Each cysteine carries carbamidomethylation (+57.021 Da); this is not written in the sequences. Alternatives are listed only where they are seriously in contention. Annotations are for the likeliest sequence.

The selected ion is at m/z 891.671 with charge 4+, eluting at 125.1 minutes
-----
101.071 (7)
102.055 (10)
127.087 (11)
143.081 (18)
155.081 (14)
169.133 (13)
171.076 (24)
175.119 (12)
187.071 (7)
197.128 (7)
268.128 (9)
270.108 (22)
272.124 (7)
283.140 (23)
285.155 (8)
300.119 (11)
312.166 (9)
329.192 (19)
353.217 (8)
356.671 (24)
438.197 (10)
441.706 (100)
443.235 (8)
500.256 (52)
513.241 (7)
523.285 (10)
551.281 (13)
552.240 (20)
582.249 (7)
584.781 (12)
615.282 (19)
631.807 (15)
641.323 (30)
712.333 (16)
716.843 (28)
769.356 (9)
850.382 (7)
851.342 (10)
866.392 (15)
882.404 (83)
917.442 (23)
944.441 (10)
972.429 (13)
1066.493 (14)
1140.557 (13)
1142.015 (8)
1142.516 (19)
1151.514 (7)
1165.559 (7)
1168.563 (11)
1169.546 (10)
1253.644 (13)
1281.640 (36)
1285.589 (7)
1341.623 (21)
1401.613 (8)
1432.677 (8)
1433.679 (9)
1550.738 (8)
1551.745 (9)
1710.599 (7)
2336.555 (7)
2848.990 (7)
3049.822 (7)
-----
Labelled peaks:
175.119: y1
329.192: y3
443.235: y4
500.256: y5
615.282: y6
712.333: y7
356.671: y7++
769.356: y8
882.404: y9
441.706: y9++
1165.559: y12
631.807: y13++
1432.677: y15
716.843: y15++
866.392: y18++
1142.015: y24++
1169.546: y36+++
187.071: b2
300.119: b3
513.241: b5
972.429: b10
1168.563: b12
584.781: b12++
1281.640: b13
641.323: b13++
1550.738: b16
1066.493: b22++
1341.623: b28++
312.166: y3-NH3
1142.516: b24-H2O++
272.124: a3
944.441: a10
1140.557: a12
1253.644: a13
127.087: internal PG-CO
143.081: internal P(+15.99)G-CO
155.081: internal PG
169.133: internal PV-CO
171.076: internal P(+15.99)G
197.128: internal PV
268.128: internal P(+15.99)GP
270.108: internal PGD
283.140: internal PGQ
438.197: internal P(+15.99)GPP(+15.99)G
551.281: internal P(+15.99)GPP(+15.99)GL
552.240: internal PGDPGQ
582.249: internal PGQP(+15.99)GE
101.071: immonium Q
102.055: immonium E
1433.679: y15 isotope
1551.745: b16 isotope
Interpretation: GEP(+15.99)GRP(+15.99)ASSTPVLPGDPGQP(+15.99)GEP(+15.99)GPP(+15.99)GLP(+15.99)GPDGNPGR, 0.60; or GEP(+15.99)GRP(+15.99)ASSTPVLPGDP(+15.99)GQPGEP(+15.99)GPP(+15.99)GLP(+15.99)GPDGNPGR, 0.05; or something else, 0.35

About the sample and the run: Derived from Brugia malayi. Sample details: material: whole worms; time: adult male; treatment: PNGase F deglycosylation in 18O water; extract: total tryptic peptides (no enrichment). enzyme=trypsin. Instrument for these spectra: Q Exactive.